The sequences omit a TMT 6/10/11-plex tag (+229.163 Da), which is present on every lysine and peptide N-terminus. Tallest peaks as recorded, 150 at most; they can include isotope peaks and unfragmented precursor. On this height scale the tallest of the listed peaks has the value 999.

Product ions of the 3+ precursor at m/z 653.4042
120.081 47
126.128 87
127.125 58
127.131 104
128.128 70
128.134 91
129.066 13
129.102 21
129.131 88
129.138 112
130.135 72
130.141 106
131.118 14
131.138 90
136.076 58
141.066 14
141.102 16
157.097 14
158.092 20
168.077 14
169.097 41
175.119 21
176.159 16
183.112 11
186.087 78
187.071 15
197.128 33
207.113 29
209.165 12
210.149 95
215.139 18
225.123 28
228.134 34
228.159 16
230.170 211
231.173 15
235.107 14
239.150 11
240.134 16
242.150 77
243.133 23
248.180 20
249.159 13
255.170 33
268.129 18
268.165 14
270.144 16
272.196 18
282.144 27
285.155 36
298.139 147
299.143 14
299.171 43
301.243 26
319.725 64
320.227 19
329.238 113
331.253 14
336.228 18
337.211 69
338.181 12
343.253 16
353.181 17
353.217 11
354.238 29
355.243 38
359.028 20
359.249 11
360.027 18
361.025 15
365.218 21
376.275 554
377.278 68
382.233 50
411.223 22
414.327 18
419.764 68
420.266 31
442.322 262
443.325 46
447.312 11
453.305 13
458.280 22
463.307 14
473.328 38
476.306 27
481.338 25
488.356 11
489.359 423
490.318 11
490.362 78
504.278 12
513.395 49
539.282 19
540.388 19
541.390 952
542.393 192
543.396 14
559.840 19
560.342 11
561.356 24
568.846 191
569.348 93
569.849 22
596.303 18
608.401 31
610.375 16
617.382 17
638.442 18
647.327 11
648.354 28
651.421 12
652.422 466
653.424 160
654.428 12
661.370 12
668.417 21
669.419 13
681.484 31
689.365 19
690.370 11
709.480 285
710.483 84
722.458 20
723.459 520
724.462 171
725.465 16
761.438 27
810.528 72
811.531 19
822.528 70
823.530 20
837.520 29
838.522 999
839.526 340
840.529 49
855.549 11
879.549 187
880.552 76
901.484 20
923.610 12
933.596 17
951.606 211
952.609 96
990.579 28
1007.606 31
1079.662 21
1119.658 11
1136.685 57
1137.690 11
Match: VIVPAELQGVAYIK
P(correct): 90%
Theoretical neutral mass: 1957.2018 Da | Mass error: -5.6 ppm | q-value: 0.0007 | Observed mass: 1957.191 Da | Order taken from the database: A11-Y12
Matched peaks:
ion	m/z
b6	838.522
b3	541.390
y1	376.275
y4	723.459
y2	489.359
b6 13C	839.526
b5	709.480
b2	442.322
intact tag	230.170
b7	951.606
b3 13C	542.393
y6	879.549
y4 13C	724.462
internal-PAE	298.139
b1	329.238
reporter ion	129.138
reporter ion	130.141
reporter ion	127.131
b7 13C	952.609
reporter ion	128.134
reporter ion	131.138
reporter ion	129.131
reporter ion	126.128
b5 13C	710.483
y2 13C	490.362
internal-QG	186.087
internal-LQ	242.150
y6 13C	880.552
reporter ion	130.135
a6	810.528
reporter ion	128.128
y5	822.528
y1 13C	377.278
reporter ion	127.125
immonium Y	136.076
b9	1136.685
a3	513.395
b6 13C2	840.529
b2 13C	443.325
internal-LQG	299.171
internal-PA	169.097
internal-QGV	285.155
internal-GVA	228.134
internal-VP	197.128
a5	681.484
y7	1007.606
internal-AY-CO	207.113
internal-EL-H2O	225.123
y7-NH3	990.579
a1	301.243
internal-EL	243.133
internal-PAEL	411.223
internal-GV-CO	129.102
b8	1079.662
y5 13C	823.530
internal-QG-CO	158.092
internal-PAELQ	539.282
a6 13C	811.531
b4	638.442
a2	414.327
internal-PAELQG	596.303
internal-EL-CO	215.139
b7-H2O	933.596
y4 13C2	725.465
internal-PA-CO	141.102
intact tag 13C	231.173
b3 13C2	543.396
internal-GV	157.097
internal-PAE 13C	299.143
internal-AY	235.107
internal-VPA	268.165
a7	923.610
y1-NH3	359.249
b9 13C	1137.690
b9-NH3	1119.658

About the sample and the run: Material from Drosophila melanogaster was analysed. Sample conditions: run type: fraction series; strain: w1118; material: thorax (skeletal muscle), male; mixed conditions: age 1 week and 8 weeks; fraction: 7. Digestion was done with trypsin. These are HCD spectra acquired on Orbitrap Fusion.